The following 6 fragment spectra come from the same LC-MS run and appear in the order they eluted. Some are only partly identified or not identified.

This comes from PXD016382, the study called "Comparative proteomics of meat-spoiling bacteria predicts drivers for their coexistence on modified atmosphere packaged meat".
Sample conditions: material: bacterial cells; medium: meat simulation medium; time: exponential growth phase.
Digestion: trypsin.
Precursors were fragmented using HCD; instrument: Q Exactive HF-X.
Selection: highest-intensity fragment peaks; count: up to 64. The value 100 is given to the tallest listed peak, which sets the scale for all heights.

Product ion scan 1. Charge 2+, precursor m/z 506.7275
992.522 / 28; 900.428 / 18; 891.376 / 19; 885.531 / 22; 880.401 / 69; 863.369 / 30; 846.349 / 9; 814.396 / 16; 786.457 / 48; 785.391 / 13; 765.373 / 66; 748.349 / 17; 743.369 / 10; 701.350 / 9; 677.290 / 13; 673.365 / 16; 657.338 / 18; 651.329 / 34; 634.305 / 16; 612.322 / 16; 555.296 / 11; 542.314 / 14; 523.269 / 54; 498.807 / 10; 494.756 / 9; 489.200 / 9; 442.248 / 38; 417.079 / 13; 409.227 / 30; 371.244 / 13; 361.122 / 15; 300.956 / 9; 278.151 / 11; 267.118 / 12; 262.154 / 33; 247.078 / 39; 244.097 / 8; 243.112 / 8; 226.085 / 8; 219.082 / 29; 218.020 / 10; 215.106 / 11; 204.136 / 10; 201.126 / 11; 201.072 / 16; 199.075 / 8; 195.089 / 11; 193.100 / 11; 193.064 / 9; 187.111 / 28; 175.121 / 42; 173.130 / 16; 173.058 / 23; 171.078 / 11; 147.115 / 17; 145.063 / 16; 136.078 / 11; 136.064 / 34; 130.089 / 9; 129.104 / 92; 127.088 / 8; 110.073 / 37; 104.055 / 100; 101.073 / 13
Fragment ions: 175.121: y1 +R, 262.154: y2 +S, 409.227: y3 +F, 523.269: y4 +N, 651.329: y5 +Q, 765.373: y6 +N, 880.401: y7 +D, 247.078: b2 +MD, 361.122: b3 +N, 634.305: y5-NH3, 748.349: y6-NH3, 863.369: y7-NH3, 219.082: a2, 243.112: int(NQ), 101.073: imm. Q, 104.055: imm. M
Best hit: MDNQNFSR with an M+1 precursor (99%)
Molecular formula: C40H62N14O15S
Explained intensity: 42%
Backbone bonds with an ion: 7 of 7
Precursor neutral mass: 1011.440 Da (M+1 peak)

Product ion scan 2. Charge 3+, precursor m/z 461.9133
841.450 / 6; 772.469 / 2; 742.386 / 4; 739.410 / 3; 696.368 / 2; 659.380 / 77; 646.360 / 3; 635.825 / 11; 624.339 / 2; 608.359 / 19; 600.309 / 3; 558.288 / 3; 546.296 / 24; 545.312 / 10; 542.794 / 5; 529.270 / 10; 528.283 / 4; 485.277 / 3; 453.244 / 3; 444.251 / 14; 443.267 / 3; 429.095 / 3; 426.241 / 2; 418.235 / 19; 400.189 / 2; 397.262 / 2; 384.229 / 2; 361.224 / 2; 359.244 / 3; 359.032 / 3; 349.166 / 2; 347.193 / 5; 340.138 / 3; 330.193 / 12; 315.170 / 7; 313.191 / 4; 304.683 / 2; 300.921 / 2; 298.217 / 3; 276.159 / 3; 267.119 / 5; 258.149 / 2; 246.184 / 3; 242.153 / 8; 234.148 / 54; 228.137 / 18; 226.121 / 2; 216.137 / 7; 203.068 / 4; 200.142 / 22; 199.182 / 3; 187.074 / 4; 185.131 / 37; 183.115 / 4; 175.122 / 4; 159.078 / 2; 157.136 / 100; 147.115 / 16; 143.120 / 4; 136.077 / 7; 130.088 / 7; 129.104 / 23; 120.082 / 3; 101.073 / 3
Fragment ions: 147.115: y1 +K, 246.184: y2 +V, 742.386: y7, 841.450: y8 +V, 485.277: y9 2+ +K, 542.794: y10 2+ +D, 600.309: y11 2+ +D, 635.825: y12 2+ +A, 185.131: b2 +IA, 129.104: y1-H2O, 130.088: y1-NH3, 624.339: b6-H2O, 157.136: a2, 400.189: int(AEQA), 101.073: imm. Q
Best hit: IADDKVN[Ammonia-loss]AEQAVK (50%) / IADDKVNAEQ[Ammonia-loss]AVK (20%)
The doubt is over which residue is modified.
Precursor neutral mass: 1382.718 Da

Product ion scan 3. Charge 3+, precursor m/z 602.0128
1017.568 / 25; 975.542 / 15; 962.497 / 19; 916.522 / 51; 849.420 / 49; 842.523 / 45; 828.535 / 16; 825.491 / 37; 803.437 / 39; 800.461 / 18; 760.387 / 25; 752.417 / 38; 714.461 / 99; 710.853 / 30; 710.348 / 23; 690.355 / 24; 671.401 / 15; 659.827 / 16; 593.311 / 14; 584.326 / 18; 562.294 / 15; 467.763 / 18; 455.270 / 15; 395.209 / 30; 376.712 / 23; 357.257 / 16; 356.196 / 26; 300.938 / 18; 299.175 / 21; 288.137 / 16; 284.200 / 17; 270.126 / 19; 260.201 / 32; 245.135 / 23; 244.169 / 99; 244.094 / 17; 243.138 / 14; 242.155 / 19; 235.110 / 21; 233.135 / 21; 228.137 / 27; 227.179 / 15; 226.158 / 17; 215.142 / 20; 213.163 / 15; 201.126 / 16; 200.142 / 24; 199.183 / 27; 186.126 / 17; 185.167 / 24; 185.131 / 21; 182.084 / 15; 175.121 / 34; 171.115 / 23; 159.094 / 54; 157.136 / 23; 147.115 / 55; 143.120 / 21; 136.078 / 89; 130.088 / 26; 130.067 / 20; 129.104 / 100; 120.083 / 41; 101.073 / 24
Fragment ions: 147.115: y1 +K, 260.201: y2 +I, 244.169: y4 2+ +QV, 714.461: y6 +LN, 842.523: y7 +Q, 849.420: b8, 962.497: b9 +L, 129.104: y1-H2O, 130.088: y1-NH3, 825.491: y7-NH3, 244.094: int(N[Deamidated]GA), 356.196: int(NLQ), 455.270: int(LNQV), 101.073: imm. Q, 136.078: imm. Y
Best hit: IKN[Deamidated]GAYSNLQLNQVIK (70%) / IKNGAYSN[Deamidated]LQLNQVIK (10%)
The doubt is over which residue is modified.
Precursor neutral mass: 1803.017 Da

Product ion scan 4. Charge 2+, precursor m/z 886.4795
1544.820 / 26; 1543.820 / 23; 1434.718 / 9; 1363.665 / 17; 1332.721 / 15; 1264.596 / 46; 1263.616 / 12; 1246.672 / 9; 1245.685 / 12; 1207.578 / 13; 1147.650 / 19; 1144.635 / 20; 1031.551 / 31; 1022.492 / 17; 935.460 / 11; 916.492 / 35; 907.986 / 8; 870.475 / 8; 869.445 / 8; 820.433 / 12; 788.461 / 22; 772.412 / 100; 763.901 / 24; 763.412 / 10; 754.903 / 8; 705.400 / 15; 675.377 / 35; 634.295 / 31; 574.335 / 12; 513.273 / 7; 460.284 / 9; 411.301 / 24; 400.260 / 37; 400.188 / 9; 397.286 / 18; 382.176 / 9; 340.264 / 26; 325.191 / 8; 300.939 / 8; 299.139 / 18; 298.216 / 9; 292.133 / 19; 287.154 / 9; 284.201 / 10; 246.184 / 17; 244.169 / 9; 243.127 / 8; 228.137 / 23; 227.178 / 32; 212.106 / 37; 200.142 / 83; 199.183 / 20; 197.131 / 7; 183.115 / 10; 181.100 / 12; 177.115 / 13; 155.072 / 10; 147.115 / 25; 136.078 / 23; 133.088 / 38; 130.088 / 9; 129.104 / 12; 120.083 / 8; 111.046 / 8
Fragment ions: 147.115: y1 +K, 246.184: y2 +V, 460.284: y4 +DV, 675.377: y6 +SQ, 788.461: y7 +I, 1031.551: y9 +NE, 1144.635: y10 +L, 1245.685: y11 +T, 1332.721: y12 +S, 1543.820: y14 +PN, 772.412: y14 2+, 228.137: b2 +NL, 325.191: b3 +P, 129.104: y1-H2O, 130.088: y1-NH3, 763.412: y14-H2O 2+, 763.901: y14-NH3 2+, 200.142: a2, 299.139: int(PNS), 400.188: int(PNST), 513.273: int(PNSTL), 1544.820: y14 isotope
Best hit: NLPNSTLNEISQDVVK with an M+1 precursor (99%)
Molecular formula: C75H127N21O28
Explained intensity: 44%
Backbone bonds with an ion: 11 of 15
Taxon: Leuconostoc gasicomitatum
Precursor neutral mass: 1770.944 Da (M+1 peak)

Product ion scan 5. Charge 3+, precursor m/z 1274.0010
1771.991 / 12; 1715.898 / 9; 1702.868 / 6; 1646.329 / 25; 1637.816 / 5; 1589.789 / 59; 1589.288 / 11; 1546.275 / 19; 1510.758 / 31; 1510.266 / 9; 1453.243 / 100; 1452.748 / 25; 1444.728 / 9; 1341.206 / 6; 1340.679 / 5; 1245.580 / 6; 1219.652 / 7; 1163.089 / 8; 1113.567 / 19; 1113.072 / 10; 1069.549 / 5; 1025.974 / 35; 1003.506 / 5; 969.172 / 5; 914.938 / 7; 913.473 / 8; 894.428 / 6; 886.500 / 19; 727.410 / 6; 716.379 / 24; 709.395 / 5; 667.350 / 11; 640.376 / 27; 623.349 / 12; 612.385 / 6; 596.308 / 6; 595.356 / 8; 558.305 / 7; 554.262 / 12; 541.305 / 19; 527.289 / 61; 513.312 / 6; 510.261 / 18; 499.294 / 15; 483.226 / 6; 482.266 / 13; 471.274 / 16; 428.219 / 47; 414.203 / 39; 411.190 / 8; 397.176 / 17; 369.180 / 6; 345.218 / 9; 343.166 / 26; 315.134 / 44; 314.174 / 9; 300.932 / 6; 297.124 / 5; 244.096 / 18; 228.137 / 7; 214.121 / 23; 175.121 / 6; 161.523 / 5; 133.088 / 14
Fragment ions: 175.121: y1 +R, 471.274: y4 +PQA, 558.305: y5 +S, 716.379: y7 +SA, 1715.898: y16, 1069.549: y20 2+, 1113.072: y21 2+ +S, 1340.679: y25 2+, 1453.243: y27 2+ +PQ, 1510.758: y28 2+ +D, 1546.275: y29 2+ +A, 1589.789: y30 2+ +S, 1646.329: y31 2+ +I, 1702.868: y32 2+ +L, 214.121: b2 +VN, 343.166: b3 +E, 414.203: b4 +A, 527.289: b5 +L, 640.376: b6 +I, 727.410: b7 +S, 913.473: b9 +AD, 1444.728: y27-NH3 2+, 1637.816: y31-NH3 2+, 397.176: b4-NH3, 510.261: b5-NH3, 623.349: b6-NH3, 709.395: b7-H2O, 499.294: a5, 228.137: int(LN), 244.096: int(NE), 297.124: int(NEA-H2O), 314.174: int(EAL), 315.134: int(NEA), 428.219: int(NEAL), 1113.567: y21 2+ isotope
Best hit: VNEALISADPQN[Deamidated]QLVSGLDHPFLLNQATDSASPQAR with an M+2 precursor (65%) / VNEALISADPQNQ[Deamidated]LVSGLDHPFLLNQATDSASPQAR with an M+2 precursor (15%) / VNEALISADPQ[Deamidated]NQLVSGLDHPFLLNQATDSASPQAR with an M+2 precursor (5%)
Precursor neutral mass: 3818.981 Da (M+2 peak)

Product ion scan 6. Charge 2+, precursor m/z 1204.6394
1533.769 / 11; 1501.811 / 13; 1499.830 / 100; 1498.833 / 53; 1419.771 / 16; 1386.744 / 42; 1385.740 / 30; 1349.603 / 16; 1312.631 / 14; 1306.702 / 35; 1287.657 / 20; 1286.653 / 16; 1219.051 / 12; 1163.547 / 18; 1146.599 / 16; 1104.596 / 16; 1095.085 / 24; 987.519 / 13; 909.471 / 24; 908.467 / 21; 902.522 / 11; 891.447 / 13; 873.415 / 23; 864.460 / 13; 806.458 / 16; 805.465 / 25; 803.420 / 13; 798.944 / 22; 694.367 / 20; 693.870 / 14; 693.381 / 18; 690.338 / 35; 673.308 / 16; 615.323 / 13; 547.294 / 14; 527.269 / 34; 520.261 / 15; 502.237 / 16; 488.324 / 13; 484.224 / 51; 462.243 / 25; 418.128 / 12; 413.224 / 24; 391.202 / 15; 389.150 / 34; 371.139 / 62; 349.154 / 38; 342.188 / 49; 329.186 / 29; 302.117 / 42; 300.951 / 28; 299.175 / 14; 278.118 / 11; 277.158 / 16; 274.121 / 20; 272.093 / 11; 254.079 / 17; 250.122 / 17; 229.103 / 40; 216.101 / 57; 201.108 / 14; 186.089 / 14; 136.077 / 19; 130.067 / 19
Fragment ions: 216.101: b2 +SQ, 329.186: b3 +I, 547.294: b5 +FA, 694.367: b6 +F, 1385.740: b13, 693.381: b13 2+, 1498.833: b14 +L, 1095.085: b20 2+, 891.447: y8-H2O, 136.077: imm. Y, 1386.744: b13 isotope, 1499.830: b14 isotope
Best hit: SQIFAFPTHTGVVLPMIAN[Deamidated]YLS with an M+1 precursor (65%) / SQIFAFPTHTGVVLPMIANYLS with an M+2 precursor (10%)
Either deamidation, or the instrument picked a heavier isotope.
Precursor neutral mass: 2407.264 Da (M+1 peak)